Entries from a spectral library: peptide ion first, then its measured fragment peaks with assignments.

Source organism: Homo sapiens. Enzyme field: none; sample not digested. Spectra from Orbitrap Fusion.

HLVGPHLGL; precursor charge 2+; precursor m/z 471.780
84.081 / 12
86.096 / 60 imm. L/I
110.071 / 171 imm. H
129.102 / 30
157.134 / 34
178.134 / 13
185.128 / 15
223.156 / 66 a2
251.150 / 57 b2
269.125 / 12
292.141 / 11 int GPH
332.208 / 15 b3-18
407.240 / 31 b4
413.240 / 11
469.230 / 13
476.298 / 17 a5
504.293 / 49 b5
593.341 / 22 y6
613.355 / 50 a6
641.350 / 124 b6
661.366 / 42
692.409 / 61 y7
725.421 / 14
754.435 / 33 b7
758.419 / 380
805.492 / 27 y8
811.457 / 21 b8
942.551 / 999 parent
Posterior probability: 99%

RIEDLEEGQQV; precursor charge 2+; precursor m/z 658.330
101.071 / 23 imm. Q
102.055 / 21 imm. E
141.065 / 11
142.216 / 10
157.216 / 11
158.638 / 11
169.061 / 21
173.482 / 79
175.950 / 14
183.112 / 17
183.830 / 11
186.087 / 29
199.137 / 13
209.772 / 13
212.103 / 23
228.134 / 39 y2-18
229.118 / 31 y2-17
233.353 / 15
246.144 / 25 y2
253.474 / 13
263.555 / 13
280.092 / 14
293.150 / 13
297.119 / 18
348.201 / 17
399.236 / 24 b3
431.693 / 16
438.677 / 16
442.266 / 33
497.240 / 16 b4-17
514.262 / 105 b4
535.756 / 21 b9^2+
565.664 / 19
627.347 / 54 b5
649.819 / 13 parent-17^2+
728.394 / 34 a6
756.388 / 143 b6
885.430 / 152 b7
942.452 / 72 b8
1042.514 / 39 a9
1070.511 / 198 b9
1198.571 / 136 b10
1297.627 / 75
1315.652 / 999 parent
Posterior probability: 99%

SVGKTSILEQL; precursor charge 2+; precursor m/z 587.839
84.042 / 11
84.081 / 14 imm. K-17
86.096 / 52 imm. L/I
101.071 / 21 imm. Q
102.055 / 14 imm. E
129.066 / 11
129.102 / 25
132.102 / 19 y1
159.113 / 103 a2
173.486 / 34
187.108 / 42 b2
197.129 / 16
240.098 / 28 int EQ-18
242.150 / 60 y2-18
243.134 / 56 y2-17
258.109 / 10 int EQ
260.161 / 41 y2
284.161 / 10
354.167 / 15
371.240 / 25
372.224 / 13 b4
389.204 / 19 y3
458.261 / 12 b9^2+
466.774 / 13
473.273 / 12 b5
487.287 / 14
502.288 / 21 y4
560.305 / 15 b6
600.373 / 17
655.379 / 15 b7-18
673.389 / 73 b7
711.403 / 11
729.416 / 23
768.461 / 10 b8-18
786.471 / 105 b8
857.473 / 47
897.505 / 13 b9-18
915.514 / 131 b9
971.544 / 16 y9-17
988.568 / 112 y9
1043.575 / 162 b10
1156.646 / 53
1174.669 / 999 parent
Posterior probability: 99%

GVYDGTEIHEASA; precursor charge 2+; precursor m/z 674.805
110.071 / 34 imm. H
129.102 / 74 a2
136.076 / 123 imm. Y
157.097 / 22 b2
173.485 / 74
177.087 / 23 y2
229.119 / 15
267.109 / 27
267.306 / 11
276.017 / 29
278.018 / 33
279.097 / 26
293.631 / 11
298.229 / 11
303.608 / 10
320.137 / 13
320.163 / 13 b3
407.674 / 12
426.128 / 13
480.980 / 15
492.208 / 14 b5
503.972 / 15
514.228 / 41 y5
521.984 / 49
524.000 / 77
547.013 / 33
549.989 / 23
553.029 / 41
558.005 / 76
562.249 / 15
563.012 / 35
581.021 / 54
587.760 / 20 y11-18^2+
591.017 / 51
593.004 / 32
596.762 / 92 y11^2+
604.037 / 149
623.461 / 16
627.313 / 16 y6
630.281 / 22 b12^2+
634.033 / 29
645.286 / 16
657.276 / 17
663.277 / 15
666.844 / 20
668.996 / 31
694.837 / 25
710.358 / 33
759.300 / 18
801.376 / 52
914.424 / 67 y9
923.967 / 25
948.447 / 23
1029.451 / 71 y10
1192.506 / 35 y11
1330.597 / 155
1348.614 / 999 parent
Posterior probability: 99%

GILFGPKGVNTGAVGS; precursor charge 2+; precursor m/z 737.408
120.080 / 25 imm. F
129.102 / 19 int GV-28
143.118 / 33 a2
145.061 / 21 y2-18
146.561 / 13
146.580 / 18
146.586 / 19
146.592 / 25
146.599 / 61
146.606 / 66
146.620 / 70
146.627 / 62
146.634 / 23
146.640 / 16
146.646 / 20
146.653 / 12
146.659 / 13
146.665 / 13
146.678 / 13
157.097 / 19 int GV
171.113 / 40 b2
226.155 / 25 int PK
228.135 / 15 int GAV
244.130 / 20 y3-18
262.140 / 36 y3
283.178 / 15 int GPK
284.197 / 38 b3
530.813 / 13
562.317 / 17 b12-18^2+
562.817 / 34
597.835 / 24 b13-18^2+
598.337 / 45
607.345 / 33
608.296 / 41
642.878 / 16
647.370 / 18 b14-18^2+
654.357 / 19
656.878 / 77
675.884 / 14 b15-18^2+
685.390 / 40
697.826 / 16
711.385 / 20
725.391 / 20
728.904 / 79
782.419 / 35
841.525 / 15
869.528 / 23 b9
881.492 / 17
930.486 / 17
983.569 / 44 b10
986.526 / 22 y11
1042.577 / 13
1043.552 / 46 y12
1084.602 / 24
1141.640 / 79 b12
1196.657 / 16
1212.678 / 334 b13
1294.729 / 55 b14-17
1303.300 / 12
1311.746 / 270 b14
1320.720 / 12
1368.770 / 102 b15
1455.797 / 135
1473.811 / 999 parent
Posterior probability: 99%